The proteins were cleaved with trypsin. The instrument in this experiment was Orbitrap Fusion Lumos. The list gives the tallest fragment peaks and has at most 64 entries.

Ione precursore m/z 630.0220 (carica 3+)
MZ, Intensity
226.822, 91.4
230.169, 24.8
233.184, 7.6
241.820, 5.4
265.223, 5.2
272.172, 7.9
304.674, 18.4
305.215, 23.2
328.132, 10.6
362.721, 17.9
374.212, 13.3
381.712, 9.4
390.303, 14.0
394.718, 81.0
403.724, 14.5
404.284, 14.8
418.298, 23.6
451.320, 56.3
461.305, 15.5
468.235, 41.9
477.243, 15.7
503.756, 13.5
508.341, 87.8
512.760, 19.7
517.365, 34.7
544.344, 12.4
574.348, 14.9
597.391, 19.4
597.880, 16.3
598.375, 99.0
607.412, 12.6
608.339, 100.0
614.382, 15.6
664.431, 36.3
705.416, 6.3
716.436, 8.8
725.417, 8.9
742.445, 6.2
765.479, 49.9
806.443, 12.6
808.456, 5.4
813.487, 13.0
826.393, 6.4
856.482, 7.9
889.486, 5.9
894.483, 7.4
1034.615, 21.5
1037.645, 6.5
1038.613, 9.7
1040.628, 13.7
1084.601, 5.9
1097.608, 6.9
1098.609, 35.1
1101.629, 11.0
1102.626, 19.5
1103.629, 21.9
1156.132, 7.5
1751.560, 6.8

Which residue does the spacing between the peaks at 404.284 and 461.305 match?
The difference is 57.021, which corresponds to glycine (G), residue mass 57.021.

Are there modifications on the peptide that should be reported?
Yes, the following: a TMTpro tag on the N-terminus, oxidation on M3, oxidation on M6 and a TMTpro tag on K13.

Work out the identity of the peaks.
305.22 is tag ion, 404.28 is b1, 451.32 is y1, 461.31 is b2, 508.34 is y2, 544.34 is b3-CH4SO, 607.41 is y3, 608.34 is b3, 664.43 is y4, 742.45 is b5-CH4SO, 765.48 is y5, 806.44 is b5

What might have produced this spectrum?
(+304.21)-VGM(+15.99)PTM(+15.99)AVTGVGK(+304.21)
Estimated confidence: high, 99%

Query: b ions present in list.
b1, b2, b3 and b5.